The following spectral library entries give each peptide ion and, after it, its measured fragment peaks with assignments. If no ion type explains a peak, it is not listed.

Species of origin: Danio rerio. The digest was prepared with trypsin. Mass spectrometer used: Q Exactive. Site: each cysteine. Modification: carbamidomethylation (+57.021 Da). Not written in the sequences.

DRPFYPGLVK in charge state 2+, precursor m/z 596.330
84.081;33(Imm-K-NH3) 86.097;100(Imm-L/I) 88.040;5(a1) 120.081;31(Imm-F) 129.102;39(y1-H2O) 130.086;32(y1-NH3)
136.076;31(Imm-Y) 143.118;15(internal GL-CO) 147.113;46(y1) 155.081;6(internal PG) 171.112;8(internal GL) 228.170;3(y2-H2O)
229.155;3(y2-NH3) 246.181;15(y2) 255.109;12(b2-NH3) 268.165;5(internal PGL) 272.135;9(b2) 513.339;5(y5)
538.814;4(y9++) 679.318;12(b5) 833.392;29(b7) 918.479;18(a8) 920.523;4(y8) 946.474;20(b8)
1017.550;14(a9) 1045.549;6(b9)
Conf.: confident

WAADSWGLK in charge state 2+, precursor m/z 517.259
84.081;9(Imm-K-NH3) 86.097;100(Imm-L/I) 88.040;3(Imm-D) 129.102;13(y1-H2O) 130.086;6(y1-NH3) 147.113;10(y1)
159.091;32(Imm-W) 230.128;6(a2) 258.126;3(b2) 260.197;4(y2) 317.218;5(y3) 590.330;4(y5)
776.390;5(y7) 847.427;6(y8)
Conf.: confident

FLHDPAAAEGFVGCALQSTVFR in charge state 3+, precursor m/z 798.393
173.128;38(internal TV-CO) 175.119;39(y1) 201.087;17(internal AE) 201.123;42(internal TV) 253.092;10(internal HD) 258.107;12(internal AEG)
289.095;14(internal GCA) 322.187;23(y2) 513.245;20(b4) 609.334;45(y5) 737.393;50(y6) 752.371;17(b7)
823.410;15(b8) 850.477;47(y7) 921.510;43(y8) 952.448;14(b9) 1009.476;41(b10) 1138.568;100(y10)
1156.540;59(b11)
Conf.: confident

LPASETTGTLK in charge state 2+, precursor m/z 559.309
84.045;6(Imm-E-H2O) 84.081;20(Imm-K-NH3) 86.097;100(Imm-L/I) 102.055;6(Imm-E) 129.102;33(y1-H2O) 130.086;19(y1-NH3)
131.081;2(internal AS-CO) 141.102;68(internal PA-CO) 147.113;28(y1) 159.076;3(internal AS) 169.097;58(internal PA) 183.149;39(a2)
187.144;2(internal TL-CO) 211.144;30(b2) 215.141;2(internal TL) 217.082;6(internal SE) 238.119;3(internal PAS-H2O) 256.128;11(internal PAS)
260.197;9(y2) 282.180;6(b3) 361.243;3(y3) 385.172;7(internal PASE) 418.265;10(y4) 486.222;2(internal PASET)
493.764;7(y10-H2O++) 502.765;22(y10++) 519.312;11(y5) 620.361;24(y6) 749.408;11(y7) 818.424;10(y8-H2O)
836.435;66(y8) 840.408;3(b9-H2O) 907.471;67(y9) 1004.529;17(y10)
Conf.: confident

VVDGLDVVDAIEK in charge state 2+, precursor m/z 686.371
102.055;3(Imm-E) 129.102;8(y1-H2O) 130.086;4(y1-NH3) 143.117;5(internal GL-CO) 147.112;8(y1) 171.112;2(internal GL)
171.149;100(a2) 173.055;3(internal DG) 187.107;6(internal VD-CO) 199.143;32(b2) 201.123;5(internal LD-CO) 215.102;9(internal VD)
215.138;7(internal IE-CO) 229.117;3(internal LD) 243.133;5(internal IE) 258.144;11(y2-H2O) 272.124;8(internal VDG) 276.155;7(y2)
286.139;17(internal DGL) 300.153;3(internal DAI) 314.171;8(b3) 371.191;4(b4) 385.207;11(internal VDGL) 389.239;6(y3)
401.165;12(internal DGLD) 429.197;4(internal DVVD) 460.275;14(y4) 575.300;14(y5) 599.300;4(b6) 674.368;13(y6)
773.437;9(y7) 888.463;17(y8) 1001.549;3(y9) 1058.568;10(y10) 1173.597;22(y11)
Conf.: confident

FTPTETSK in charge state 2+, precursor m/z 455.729
70.066;65(Imm-P) 74.061;12(Imm-T) 84.045;9(Imm-E-H2O) 84.081;17(Imm-K-NH3) 102.055;8(Imm-E) 120.081;100(Imm-F)
129.102;26(y1-H2O) 130.086;8(y1-NH3) 147.113;11(y1) 171.112;10(internal TP-CO) 181.097;11(internal TP-H2O) 199.107;13(internal TP)
203.101;1(internal TE-CO) 216.134;4(y2-H2O) 221.128;90(a2) 231.096;4(internal TE) 234.144;11(y2) 249.123;22(b2)
310.140;7(internal PTE-H2O) 322.666;2(y6-H2O++) 328.149;7(internal PTE) 331.671;47(y6++) 335.192;18(y3) 429.199;10(internal TPTE)
446.225;7(y4-H2O) 464.235;13(y4) 516.229;3(internal PTETS) 547.273;4(y5-H2O) 565.282;25(y5) 662.334;57(y6)
Conf.: confident